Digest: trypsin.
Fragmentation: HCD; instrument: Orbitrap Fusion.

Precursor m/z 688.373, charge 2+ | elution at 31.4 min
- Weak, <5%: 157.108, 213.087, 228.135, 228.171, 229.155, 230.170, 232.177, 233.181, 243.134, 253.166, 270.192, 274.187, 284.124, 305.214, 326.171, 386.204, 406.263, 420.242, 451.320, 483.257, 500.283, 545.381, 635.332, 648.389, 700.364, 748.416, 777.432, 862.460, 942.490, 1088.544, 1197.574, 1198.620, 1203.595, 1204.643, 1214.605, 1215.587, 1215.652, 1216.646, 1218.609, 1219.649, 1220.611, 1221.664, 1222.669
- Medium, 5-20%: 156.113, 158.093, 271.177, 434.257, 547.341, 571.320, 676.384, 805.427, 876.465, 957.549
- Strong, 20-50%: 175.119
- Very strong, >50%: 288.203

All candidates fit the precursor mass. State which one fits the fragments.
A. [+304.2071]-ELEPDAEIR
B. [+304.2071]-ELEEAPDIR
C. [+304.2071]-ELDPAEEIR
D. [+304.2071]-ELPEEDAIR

Answer: B

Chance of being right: 99%
Peak identities: 288.203 [y2]; 175.119 [y1]; 434.257 [b1]; 805.427 [b4]; 271.177 [y2-NH3]; 676.384 [b3]; 571.320 [y5]; 876.465 [b5]; 158.093 [y1-NH3]; 547.341 [b2]; 213.087 [int(PD)]; 483.257 [y4-NH3]; 1088.544 [b7]; 305.214 [intact tag]; 406.263 [a1]; 700.364 [y6]; 942.490 [y8]; 157.108 [y1-H2O]; 648.389 [a3]; 270.192 [y2-H2O]; 386.204 [y3-NH3]; 500.283 [y4]; 777.432 [a4]; 326.171 [int(PDI)]; 243.134 [int(LE)]; 284.124 [int(APD)]